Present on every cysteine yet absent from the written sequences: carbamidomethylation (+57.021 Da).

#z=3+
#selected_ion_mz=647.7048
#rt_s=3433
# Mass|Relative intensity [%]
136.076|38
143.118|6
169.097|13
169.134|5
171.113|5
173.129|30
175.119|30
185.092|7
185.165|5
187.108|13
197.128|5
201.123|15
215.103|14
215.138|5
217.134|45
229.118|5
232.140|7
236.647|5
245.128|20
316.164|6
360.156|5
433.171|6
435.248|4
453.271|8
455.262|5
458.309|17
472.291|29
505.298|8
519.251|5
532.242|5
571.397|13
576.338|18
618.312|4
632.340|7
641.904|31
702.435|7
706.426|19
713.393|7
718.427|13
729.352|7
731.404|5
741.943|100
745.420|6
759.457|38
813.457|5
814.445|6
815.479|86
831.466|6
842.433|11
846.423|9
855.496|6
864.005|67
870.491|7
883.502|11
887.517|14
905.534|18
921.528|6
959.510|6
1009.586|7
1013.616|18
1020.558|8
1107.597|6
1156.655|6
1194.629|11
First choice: VDPFAELRPVVFVPTVR (prob. 99%)
Formula: C92H145N23O23
Calculated monoisotopic mass: 1940.0884 Da
Mass error: +2.2 ppm
Bonds covered: 9 of 16
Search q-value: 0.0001
Annotated peaks:
741.943 y13^2
815.479 y14^2
864.005 y15^2
217.134 internal PF-CO
641.904 y11^2
175.119 y1
472.291 y4
245.128 internal PF
706.426 y12^2
1013.616 y9
576.338 y15^3
215.103 b2
187.108 a2
718.427 y6
855.496 y15-NH3^2
316.164 internal PFA
455.262 y4-NH3
169.134 internal PV-CO
197.128 internal PV
360.156 internal DPF
236.647 y4^2
Another precursor seems to contribute: TVDAYTVSGYQGMLGLIR, charge 3, m/z 648.67; its peaks: b2 201.123, y4 458.309, y5 571.397, y6 702.435, y7 759.457, y8 887.517, y10 1107.597, y11 1194.629

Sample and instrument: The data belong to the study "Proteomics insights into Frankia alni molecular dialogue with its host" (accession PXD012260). Organism: Frankia alni ACN14a. Experimental condition: strain: ACN14a. The enzyme used for digestion was trypsin. The mass spectrometer used for acquisition was Q Exactive.